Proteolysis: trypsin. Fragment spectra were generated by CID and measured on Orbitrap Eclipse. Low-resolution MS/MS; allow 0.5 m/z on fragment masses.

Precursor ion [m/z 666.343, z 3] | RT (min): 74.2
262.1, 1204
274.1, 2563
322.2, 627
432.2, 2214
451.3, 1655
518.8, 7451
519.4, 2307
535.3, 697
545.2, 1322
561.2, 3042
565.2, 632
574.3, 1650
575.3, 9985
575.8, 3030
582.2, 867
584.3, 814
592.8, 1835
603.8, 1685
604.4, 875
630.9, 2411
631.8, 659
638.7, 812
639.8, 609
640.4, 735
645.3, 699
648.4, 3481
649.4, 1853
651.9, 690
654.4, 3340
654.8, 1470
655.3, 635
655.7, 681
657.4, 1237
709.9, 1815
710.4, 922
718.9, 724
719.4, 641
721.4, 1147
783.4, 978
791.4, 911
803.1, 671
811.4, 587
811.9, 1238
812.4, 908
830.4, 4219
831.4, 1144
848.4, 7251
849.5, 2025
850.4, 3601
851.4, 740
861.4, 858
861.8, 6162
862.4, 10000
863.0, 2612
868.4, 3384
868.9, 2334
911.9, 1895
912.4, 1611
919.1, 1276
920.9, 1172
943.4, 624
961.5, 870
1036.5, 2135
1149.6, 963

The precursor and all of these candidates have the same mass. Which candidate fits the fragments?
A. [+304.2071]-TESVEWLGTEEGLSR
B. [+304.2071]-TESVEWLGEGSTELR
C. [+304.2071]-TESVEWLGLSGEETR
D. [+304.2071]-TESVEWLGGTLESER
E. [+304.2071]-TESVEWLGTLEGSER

Candidate A.

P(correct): 99%
Marked peaks:
m/z 575.3: b7 2+
m/z 518.8: b6 2+
m/z 848.4: y8
m/z 850.4: b5
m/z 868.4: b13 2+
m/z 654.4: b9 2+
m/z 561.2: y5
m/z 432.2: y4
m/z 1036.5: b6
m/z 849.5: y8 iso1
m/z 911.9: b14 2+
m/z 709.9: b10-H2O 2+
m/z 603.8: b8 2+
m/z 574.3: y10 2+
m/z 811.9: b12 2+
m/z 262.1: y2
m/z 721.4: b4
m/z 783.4: b11 2+
m/z 1149.6: b7
m/z 791.4: y7
m/z 961.5: y9
m/z 851.4: b5 iso1
m/z 718.9: b10 2+
m/z 645.3: b9-H2O 2+
m/z 535.3: b2
m/z 803.1: b12-H2O 2+
m/z 565.2: y10-H2O 2+
m/z 943.4: y9-H2O